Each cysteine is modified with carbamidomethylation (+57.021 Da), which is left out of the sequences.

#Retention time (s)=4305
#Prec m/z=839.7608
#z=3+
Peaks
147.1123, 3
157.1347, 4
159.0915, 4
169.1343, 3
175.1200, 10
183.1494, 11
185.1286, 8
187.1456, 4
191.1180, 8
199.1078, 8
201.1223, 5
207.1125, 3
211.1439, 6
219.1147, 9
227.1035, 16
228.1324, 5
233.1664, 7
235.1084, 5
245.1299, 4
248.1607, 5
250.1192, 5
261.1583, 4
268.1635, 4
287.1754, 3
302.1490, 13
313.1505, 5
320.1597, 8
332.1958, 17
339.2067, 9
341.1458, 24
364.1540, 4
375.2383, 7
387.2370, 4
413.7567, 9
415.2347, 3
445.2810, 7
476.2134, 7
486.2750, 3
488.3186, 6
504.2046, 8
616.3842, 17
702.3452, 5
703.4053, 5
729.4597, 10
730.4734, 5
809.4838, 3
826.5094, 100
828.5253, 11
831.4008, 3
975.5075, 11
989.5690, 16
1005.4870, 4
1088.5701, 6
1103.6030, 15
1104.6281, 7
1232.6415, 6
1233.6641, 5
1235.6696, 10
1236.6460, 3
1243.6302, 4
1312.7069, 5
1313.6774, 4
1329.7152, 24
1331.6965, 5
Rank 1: FATLATDFSSFPENYPIQITVR (confident)
Modified residues: none
Calculated mass: 2516.2587 Da
Intensity explained: 68%
Bonds covered: 12 of 21
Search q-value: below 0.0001
Taxon: Homo sapiens
Measured neutral mass: 2516.261 Da
Labelled peaks: 157.1347 int. LA-CO, 175.1200 y1, 183.1494 int. PI-CO, 185.1286 int. LA, 191.1180 a2, 199.1078 int. PE-CO, 201.1223 int. TV, 207.1125 int. FS-CO, 211.1439 int. PI, 219.1147 b2, 227.1035 int. PE, 235.1084 int. FS, 245.1299 int. FP, 302.1490 b3-H2O, 320.1597 b3, 341.1458 int. PEN, 375.2383 y3, 413.7567 y7++, 415.2347 b4-H2O, 486.2750 b5-H2O, 488.3186 y4, 504.2046 int. PENY, 616.3842 y5, 702.3452 b7-H2O, 729.4597 y6, 809.4838 y7-NH3, 826.5094 y7, 989.5690 y8, 1103.6030 y9, 1232.6415 y10, 1312.7069 y11-NH3, 1329.7152 y11

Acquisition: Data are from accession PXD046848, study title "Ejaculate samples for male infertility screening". Sample from Homo sapiens. The study compares the proteome of whole ejaculate with the proteomes of seminal plasma and spermatozoa separated from the same ejaculate. The aim is to judge whether ejaculate can serve as a simple specimen for protein markers of male fertility. Semen came from three healthy normozoospermic fertile donors; each fraction was measured by label-free shotgun proteomics with technical replicate injections. The digest was prepared with trypsin. The spectra were recorded on Q Exactive HF.